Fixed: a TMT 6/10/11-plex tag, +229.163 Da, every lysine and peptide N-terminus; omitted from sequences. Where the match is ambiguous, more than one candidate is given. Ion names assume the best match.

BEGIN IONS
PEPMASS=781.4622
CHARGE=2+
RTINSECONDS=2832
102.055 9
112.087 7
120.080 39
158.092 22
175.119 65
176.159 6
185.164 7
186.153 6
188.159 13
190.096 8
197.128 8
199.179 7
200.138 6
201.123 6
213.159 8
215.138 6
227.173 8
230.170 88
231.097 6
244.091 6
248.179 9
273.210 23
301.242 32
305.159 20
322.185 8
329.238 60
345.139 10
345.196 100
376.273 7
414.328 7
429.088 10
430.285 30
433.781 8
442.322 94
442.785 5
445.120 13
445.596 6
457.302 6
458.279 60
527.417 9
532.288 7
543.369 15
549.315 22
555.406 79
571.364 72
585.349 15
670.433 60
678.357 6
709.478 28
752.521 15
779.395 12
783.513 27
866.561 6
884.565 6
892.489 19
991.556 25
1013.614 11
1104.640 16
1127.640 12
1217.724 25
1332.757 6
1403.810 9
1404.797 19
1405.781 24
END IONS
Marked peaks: imm. E (102.055), imm. R-17 (112.087), imm. F (120.080), y1-17 (158.092), y1 (175.119), int. IV-28 (185.164), int. LT-18 (197.128), int. LI-28 (199.179), int. IV (213.159), int. LT (215.138), int. LI (227.173), intact tag (230.170), int. TE (231.097), int. EN (244.091), y2-17 (305.159), y2 (322.185), int. TEN (345.139), b1 (345.196), a2 (430.285), b2 (458.279), y4-17 (532.288), a3 (543.369), y4 (549.315), b3 (571.364), b4 (670.433), y5 (678.357), y6 (779.395), b5 (783.513), b6-18 (866.561), b6 (884.565), y7 (892.489), y8 (991.556), b7 (1013.614), y9 (1104.640), b8 (1127.640), y10 (1217.724)
Match: DLIVLTENLFR
Assignment confidence: 0.90
Chemical formula: C69[13C]4H121N16[15N]O20 | Intensity explained: 62% | Bonds covered: 10 of 10 | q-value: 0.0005 | Measured neutral mass: 1560.910 Da

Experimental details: A single TMT-labelled proteomics run of an Erwinia sample, apparently testing acquisition settings (Top10 HCD, isolation width 2, stepped collision energy 45, 60 min gradient). For digestion, trypsin was used. The data were collected using HCD fragmentation.